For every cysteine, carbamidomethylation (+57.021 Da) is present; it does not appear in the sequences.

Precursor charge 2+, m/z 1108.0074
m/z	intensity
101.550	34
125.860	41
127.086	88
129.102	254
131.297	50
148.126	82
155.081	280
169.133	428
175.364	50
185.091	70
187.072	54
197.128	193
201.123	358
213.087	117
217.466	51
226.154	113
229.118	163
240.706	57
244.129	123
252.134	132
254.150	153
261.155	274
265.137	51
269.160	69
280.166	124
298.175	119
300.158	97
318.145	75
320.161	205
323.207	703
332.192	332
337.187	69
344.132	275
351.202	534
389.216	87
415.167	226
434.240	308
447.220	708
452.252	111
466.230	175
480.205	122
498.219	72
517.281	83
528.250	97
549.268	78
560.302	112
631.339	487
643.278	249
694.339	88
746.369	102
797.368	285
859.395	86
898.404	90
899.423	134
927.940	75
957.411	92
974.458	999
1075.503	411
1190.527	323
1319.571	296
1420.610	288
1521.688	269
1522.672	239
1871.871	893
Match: DLDPGPVTTEDTPMDAIDANK - 0.99
Modifications: none; Chemical formula: C92H147N23O38S; Calculated monoisotopic mass: 2213.9998 Da; Intensity explained: 73%; Bonds covered: 15 of 20; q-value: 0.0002; Observed mass: 2214.000 Da; Order not fixed by the main ion series: D1-L2, P4-G5, P6-V7, P13-M14, N20-K21
Matched peaks: 127.086 is internal PG-CO, 129.102 is y1-H2O, 155.081 is internal PG, 169.133 is internal PV-CO, 185.091 is internal DP-CO, 187.072 is internal DA, 197.128 is internal PV, 201.123 is a2, 213.087 is internal DP, 229.118 is b2, 244.129 is y2-NH3, 252.134 is internal PGP, 254.150 is internal GPV, 261.155 is y2, 280.166 is internal PVT-H2O, 298.175 is internal PVT, 332.192 is y3, 351.202 is internal PGPV, 415.167 is internal PMDA, 447.220 is y4, 452.252 is internal PGPVT, 480.205 is b5-H2O, 498.219 is b5, 528.250 is internal PMDAI, 560.302 is y5, 631.339 is y6, 643.278 is internal PMDAID, 694.339 is b7, 746.369 is y7, 859.395 is y16²⁺, 974.458 is y9, 1075.503 is y10, 1190.527 is y11, 1319.571 is y12, 1420.610 is y13, 1521.688 is y14, 1871.871 is y18

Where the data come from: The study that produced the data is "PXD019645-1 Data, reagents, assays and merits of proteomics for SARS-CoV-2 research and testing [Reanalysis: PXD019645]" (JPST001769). Enzyme: trypsin. Recorded on Orbitrap Fusion Lumos.